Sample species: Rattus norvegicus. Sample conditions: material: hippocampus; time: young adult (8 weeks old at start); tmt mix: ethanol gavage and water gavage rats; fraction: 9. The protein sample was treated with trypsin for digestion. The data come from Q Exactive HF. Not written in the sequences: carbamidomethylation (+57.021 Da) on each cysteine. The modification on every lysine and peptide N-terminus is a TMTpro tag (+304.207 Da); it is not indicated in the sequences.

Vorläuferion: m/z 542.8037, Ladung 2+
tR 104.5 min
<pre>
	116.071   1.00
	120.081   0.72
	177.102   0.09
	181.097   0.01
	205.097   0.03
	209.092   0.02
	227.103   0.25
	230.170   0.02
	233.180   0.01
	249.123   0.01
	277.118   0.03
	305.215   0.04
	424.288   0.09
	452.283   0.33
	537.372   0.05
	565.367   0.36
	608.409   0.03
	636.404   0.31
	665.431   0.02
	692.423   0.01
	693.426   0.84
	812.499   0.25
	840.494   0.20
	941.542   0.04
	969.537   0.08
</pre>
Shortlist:
1) FLAGFEP 0.99
Modified residues: only the fixed ones
Calculated monoisotopic mass: 1083.5925 Da
Peak labels: 116.071 y1, 120.081 immonium F, 177.102 int. GF-CO, 205.097 int. GF, 227.103 y2-H2O, 249.123 int. FE-CO, 277.118 int. FE, 305.215 tag ion, 424.288 a1, 452.283 b1, 537.372 a2, 565.367 b2, 608.409 a3, 636.404 b3, 665.431 a4, 693.426 b4, 812.499 a5, 840.494 b5, 941.542 a6, 969.537 b6